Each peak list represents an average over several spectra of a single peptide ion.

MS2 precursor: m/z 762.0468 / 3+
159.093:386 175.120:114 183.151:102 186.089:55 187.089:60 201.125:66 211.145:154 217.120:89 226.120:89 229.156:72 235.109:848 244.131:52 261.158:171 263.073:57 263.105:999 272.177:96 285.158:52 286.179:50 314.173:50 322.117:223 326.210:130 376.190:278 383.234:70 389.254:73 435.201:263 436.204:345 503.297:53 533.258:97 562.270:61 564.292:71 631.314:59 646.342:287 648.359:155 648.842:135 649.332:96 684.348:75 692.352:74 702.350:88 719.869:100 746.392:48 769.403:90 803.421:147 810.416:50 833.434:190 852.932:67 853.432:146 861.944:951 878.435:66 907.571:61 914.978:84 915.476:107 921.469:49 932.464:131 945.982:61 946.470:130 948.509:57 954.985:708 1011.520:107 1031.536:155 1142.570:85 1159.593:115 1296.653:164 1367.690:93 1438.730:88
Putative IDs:
1. DFLWGGAVAAHQVEGGWNKGGK (prob. 99%)
Modifications: none
Chemical formula: C104H150N30O29
Theoretical neutral mass: 2283.1185 Da
Source protein: 6-phospho-beta-glucosidase BglA (bglA, Q46829)
Residues: 11-32
Residues whose order the peaks leave open: D1-F2, G6-A7, G15-W17, G20-K22
Peak labels:
159.093 386 immonium W
175.120 114 none
183.151 102 none
186.089 55 int(GGA)
187.089 60 none
201.125 66 none
211.145 154 none
217.120 89 none
226.120 89 none
229.156 72 none
235.109 848 a2
244.131 52 y3-NH3
261.158 171 y3
263.073 57 none
263.105 999 b2
272.177 96 none
285.158 52 int(GGAV)
286.179 50 none
314.173 50 none
322.117 223 none
326.210 130 none
376.190 278 b3
383.234 70 none
389.254 73 y4
435.201 263 none
436.204 345 none
503.297 53 y5
533.258 97 none
562.270 61 b4
564.292 71 none
631.314 59 none
646.342 287 none
648.359 155 none
648.842 135 none
649.332 96 none
684.348 75 y13^2
692.352 74 none
702.350 88 none
719.869 100 y14^2
746.392 48 none
769.403 90 y15^2
803.421 147 y8
810.416 50 none
833.434 190 y17^2
852.932 67 y18-H2O^2
853.432 146 y18-NH3^2
861.944 951 y18^2
878.435 66 none
907.571 61 none
914.978 84 none
915.476 107 none
921.469 49 none
932.464 131 y9
945.982 61 y19-H2O^2
946.470 130 y19-NH3^2
948.509 57 none
954.985 708 y19^2
1011.520 107 y20^2
1031.536 155 y10
1142.570 85 y11-NH3
1159.593 115 y11
1296.653 164 y12
1367.690 93 y13
1438.730 88 y14

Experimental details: The material is from Escherichia coli. Fragmentation was done with HCD.